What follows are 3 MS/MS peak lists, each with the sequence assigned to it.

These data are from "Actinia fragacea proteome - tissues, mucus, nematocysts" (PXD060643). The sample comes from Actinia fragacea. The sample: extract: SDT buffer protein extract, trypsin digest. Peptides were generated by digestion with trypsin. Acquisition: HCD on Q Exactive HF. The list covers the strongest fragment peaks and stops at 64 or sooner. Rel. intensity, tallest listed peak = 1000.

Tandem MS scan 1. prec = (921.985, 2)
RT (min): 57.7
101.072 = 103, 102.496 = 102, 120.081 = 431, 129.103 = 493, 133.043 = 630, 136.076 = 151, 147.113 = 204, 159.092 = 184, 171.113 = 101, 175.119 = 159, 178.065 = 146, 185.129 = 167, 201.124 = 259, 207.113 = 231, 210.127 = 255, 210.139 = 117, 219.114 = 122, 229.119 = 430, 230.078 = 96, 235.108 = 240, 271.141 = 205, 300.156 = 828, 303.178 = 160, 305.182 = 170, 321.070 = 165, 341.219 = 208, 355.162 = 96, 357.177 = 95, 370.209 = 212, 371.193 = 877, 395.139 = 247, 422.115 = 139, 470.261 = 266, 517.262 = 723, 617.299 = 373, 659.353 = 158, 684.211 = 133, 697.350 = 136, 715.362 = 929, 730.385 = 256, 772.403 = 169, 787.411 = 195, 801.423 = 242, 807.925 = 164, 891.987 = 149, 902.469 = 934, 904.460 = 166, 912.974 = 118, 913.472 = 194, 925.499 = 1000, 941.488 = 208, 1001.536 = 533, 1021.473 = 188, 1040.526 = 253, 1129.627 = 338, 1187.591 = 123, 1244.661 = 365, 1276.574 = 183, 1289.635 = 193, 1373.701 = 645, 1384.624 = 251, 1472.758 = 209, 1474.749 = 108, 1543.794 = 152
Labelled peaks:
* 902.469 = y(9)+
* 371.193 = b(4)+
* 300.156 = b(3)+
* 1373.701 = y(13)+
* 1001.536 = y(10)+
* 229.119 = b(2)+
* 617.299 = y(6)+
* 1244.661 = y(12)+
* 1129.627 = y(11)+
* 470.261 = b(5)+
* 201.124 = a(2)+
* 730.385 = y(7)+
* 801.423 = y(8)+
* 370.209 = internal ALGQ
* 1472.758 = y(14)+
* 941.488 = b(9)+
* 913.472 = p-NH3++
* 772.403 = y(15)++
* 185.129 = internal LA
* 807.925 = y(16)++
* 303.178 = y(3)+
* 175.119 = y(1)+
* 1543.794 = y(15)+
* 912.974 = p-H2O++
* 101.072 = immonium Q
* 171.113 = internal AV
Candidate: DLAAVEDKVTALGQEAGR
Probability correct: 0.99
Theoretical neutral mass: 1841.9483 Da; Explained intensity: 47%; Protein: Spectrin alpha chain, non-erythrocytic 1-like (LOC116308157, A0A6P8J9G7); Precursor neutral mass: 1841.955 Da

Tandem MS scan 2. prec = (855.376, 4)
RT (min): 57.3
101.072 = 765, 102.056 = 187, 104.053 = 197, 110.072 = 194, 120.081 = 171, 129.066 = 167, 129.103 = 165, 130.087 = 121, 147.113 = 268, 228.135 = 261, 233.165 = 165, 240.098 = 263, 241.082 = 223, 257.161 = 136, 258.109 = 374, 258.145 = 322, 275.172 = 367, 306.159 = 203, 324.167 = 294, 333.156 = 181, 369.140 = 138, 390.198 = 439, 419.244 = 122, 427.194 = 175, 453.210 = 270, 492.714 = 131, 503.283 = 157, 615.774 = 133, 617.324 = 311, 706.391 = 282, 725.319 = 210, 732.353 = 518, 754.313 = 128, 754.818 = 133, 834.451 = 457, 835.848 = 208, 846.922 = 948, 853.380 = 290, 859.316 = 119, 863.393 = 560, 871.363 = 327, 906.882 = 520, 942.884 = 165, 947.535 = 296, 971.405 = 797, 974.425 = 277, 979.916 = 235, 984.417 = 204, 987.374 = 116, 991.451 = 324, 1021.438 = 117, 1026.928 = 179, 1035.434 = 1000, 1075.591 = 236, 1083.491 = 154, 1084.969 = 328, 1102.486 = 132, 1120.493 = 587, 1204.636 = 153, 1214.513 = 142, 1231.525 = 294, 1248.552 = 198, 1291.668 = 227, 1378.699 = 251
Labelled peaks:
* 101.072 = immonium Q
* 1120.493 = y(9)+
* 863.393 = y(7)+
* 732.353 = y(6)+
* 390.198 = y(3)+
* 258.109 = internal QE
* 275.172 = y(2)+
* 991.451 = y(8)+
* 258.145 = y(2)-NH3+
* 617.324 = y(5)+
* 324.167 = b(3)+
* 1231.525 = y(10)-NH3+
* 853.380 = b(8)+
* 974.425 = y(8)-NH3+
* 453.210 = b(4)+
* 147.113 = y(1)+
* 240.098 = internal QE-H2O
* 228.135 = internal QV
* 725.319 = b(7)+
* 984.417 = b(9)+
* 306.159 = b(3)-H2O+
* 1248.552 = y(10)+
* 104.053 = immonium M
* 110.072 = immonium H
* 102.056 = immonium E
* 427.194 = b(8)++
* 129.103 = y(1)-H2O+
* 503.283 = y(4)+
* 1083.491 = b(10)+
* 1214.513 = b(22)++
* 257.161 = y(2)-H2O+
* 615.774 = y(10)-H2O++
* 1102.486 = y(9)-H2O+
* 492.714 = b(9)++
* 130.087 = y(1)-NH3+
Candidate: SVHESGQQMVDDGH[+15.9949]YAADQVQEQMDNLDQK
Probability correct: 0.85
Also possible: SVHESGQQM[+15.9949]VDDGHYAADQVQEQMDNLDQK (prob. 0.05)
Theoretical neutral mass: 3417.4474 Da; Explained intensity: 53%; Protein: Spectrin alpha chain, non-erythrocytic 1-like (LOC116308157, A0A6P8J9G7); Precursor neutral mass: 3417.475 Da

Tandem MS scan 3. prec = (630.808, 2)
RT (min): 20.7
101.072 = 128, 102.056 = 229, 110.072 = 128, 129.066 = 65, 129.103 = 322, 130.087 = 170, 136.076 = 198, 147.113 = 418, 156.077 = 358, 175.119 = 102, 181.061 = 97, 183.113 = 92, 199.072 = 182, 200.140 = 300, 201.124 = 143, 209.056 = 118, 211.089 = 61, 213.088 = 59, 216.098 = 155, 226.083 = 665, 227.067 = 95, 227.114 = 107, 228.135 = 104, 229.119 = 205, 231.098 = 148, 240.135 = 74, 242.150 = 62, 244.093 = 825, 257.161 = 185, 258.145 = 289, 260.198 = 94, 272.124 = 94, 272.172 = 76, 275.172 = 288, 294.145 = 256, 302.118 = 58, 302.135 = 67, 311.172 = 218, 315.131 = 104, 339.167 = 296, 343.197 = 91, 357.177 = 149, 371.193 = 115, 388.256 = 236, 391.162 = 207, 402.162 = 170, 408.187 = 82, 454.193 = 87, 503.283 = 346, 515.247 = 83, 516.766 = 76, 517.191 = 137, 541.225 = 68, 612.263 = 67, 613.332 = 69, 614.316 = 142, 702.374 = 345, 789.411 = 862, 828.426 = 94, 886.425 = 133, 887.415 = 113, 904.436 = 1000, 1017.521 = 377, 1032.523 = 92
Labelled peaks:
* 904.436 = y(8)+
* 789.411 = y(7)+
* 244.093 = b(2)+
* 226.083 = b(2)-H2O+
* 147.113 = y(1)+
* 1017.521 = y(9)+
* 503.283 = y(4)+
* 702.374 = y(6)+
* 129.103 = y(1)-H2O+
* 200.140 = internal NL-CO
* 339.167 = b(3)-H2O+
* 258.145 = y(2)-NH3+
* 275.172 = y(2)+
* 388.256 = y(3)+
* 102.056 = a(1)+
* 229.119 = internal LD
* 257.161 = y(2)-H2O+
* 130.087 = y(1)-NH3+
* 402.162 = internal DSAQ
* 216.098 = a(2)+
* 357.177 = b(3)+
* 201.124 = internal LD-CO
* 614.316 = y(5)-NH3+
* 886.425 = y(8)-H2O+
* 101.072 = immonium Q
* 887.415 = y(8)-NH3+
* 228.135 = internal NL
* 315.131 = internal AQD
* 227.067 = b(2)-NH3+
* 454.193 = b(4)-H2O+
* 613.332 = y(5)-H2O+
* 541.225 = b(5)-H2O+
* 612.263 = b(6)-H2O+
* 242.150 = internal IQ
Candidate: ENLDSAQDIQK
Probability correct: 0.99
Theoretical neutral mass: 1259.5994 Da; Explained intensity: 72%; Protein: Spectrin alpha chain, non-erythrocytic 1-like (LOC116308157, A0A6P8J9G7); Precursor neutral mass: 1259.601 Da